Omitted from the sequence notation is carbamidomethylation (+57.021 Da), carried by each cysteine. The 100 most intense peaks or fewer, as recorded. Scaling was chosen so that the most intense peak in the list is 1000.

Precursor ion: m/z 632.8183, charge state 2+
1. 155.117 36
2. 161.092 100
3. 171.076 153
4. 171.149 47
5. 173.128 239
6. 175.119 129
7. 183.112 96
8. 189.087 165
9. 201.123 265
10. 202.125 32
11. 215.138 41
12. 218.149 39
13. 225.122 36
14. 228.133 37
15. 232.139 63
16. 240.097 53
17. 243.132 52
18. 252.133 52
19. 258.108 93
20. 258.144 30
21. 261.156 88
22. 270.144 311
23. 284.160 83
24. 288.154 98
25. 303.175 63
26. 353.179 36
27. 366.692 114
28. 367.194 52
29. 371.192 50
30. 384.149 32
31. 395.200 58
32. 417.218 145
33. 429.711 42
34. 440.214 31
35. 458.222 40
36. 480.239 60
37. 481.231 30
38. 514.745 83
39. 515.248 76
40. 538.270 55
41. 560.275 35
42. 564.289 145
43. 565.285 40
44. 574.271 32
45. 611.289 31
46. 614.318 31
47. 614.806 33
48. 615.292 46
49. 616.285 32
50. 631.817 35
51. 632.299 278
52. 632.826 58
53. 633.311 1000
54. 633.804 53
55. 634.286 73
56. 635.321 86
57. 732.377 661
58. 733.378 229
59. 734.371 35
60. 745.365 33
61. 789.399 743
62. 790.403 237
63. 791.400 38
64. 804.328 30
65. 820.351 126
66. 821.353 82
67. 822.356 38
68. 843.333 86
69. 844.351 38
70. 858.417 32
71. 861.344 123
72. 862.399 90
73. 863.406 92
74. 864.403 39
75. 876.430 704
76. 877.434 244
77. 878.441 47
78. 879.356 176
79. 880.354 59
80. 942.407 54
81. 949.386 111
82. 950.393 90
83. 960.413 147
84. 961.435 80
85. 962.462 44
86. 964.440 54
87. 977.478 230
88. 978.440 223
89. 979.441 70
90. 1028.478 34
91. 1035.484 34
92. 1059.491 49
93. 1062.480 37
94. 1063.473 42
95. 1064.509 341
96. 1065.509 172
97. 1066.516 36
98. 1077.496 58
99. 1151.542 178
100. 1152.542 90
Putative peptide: LSSTSGPAFNAGR (near certain)
Modified residues: none; Molecular formula: C53H85N17O19; Backbone bonds with an ion: 12 of 12; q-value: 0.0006; Precursor neutral mass: 1263.622 Da; Termini: one end was not made by the enzyme; Residues the ladder does not order: none
Identified fragments: y1 (175.119), y2 (232.139), y3 (303.175), y4 (417.218), y5 (564.289), y6 (635.321), y7 (732.377), y7 2+ (366.692), y8 (789.399), y8 2+ (395.200), y9 (876.430), y10 (977.478), y11 (1064.509), y12 (1151.542), b2 (201.123), b3 (288.154), b10 (962.462), y9-H2O (858.417), y9-H2O 2+ (429.711), y10-H2O 2+ (480.239), b2-H2O (183.112), b3-H2O (270.144), b4-H2O (371.192), b5-H2O (458.222), a2 (173.128), int ST-CO (161.092), int ST-H2O (171.076), int ST (189.087), b2 13C (202.125), y7 2+ 13C (367.194), y7 13C (733.378), y8 13C (790.403), y8 13C2 (791.400), y9 13C (877.434), y9 13C2 (878.441), y11 13C (1065.509), y11 13C2 (1066.516), y12 13C (1152.542)

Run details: Sampled organism(s): Nicotiana benthamiana. Conditions of this sample: material: leaf; treatment: biotin labelling; time: 2 h; extract: streptavidin enrichment of biotinylated proteins. Protein cleavage by trypsin. Measured on Q Exactive (HCD).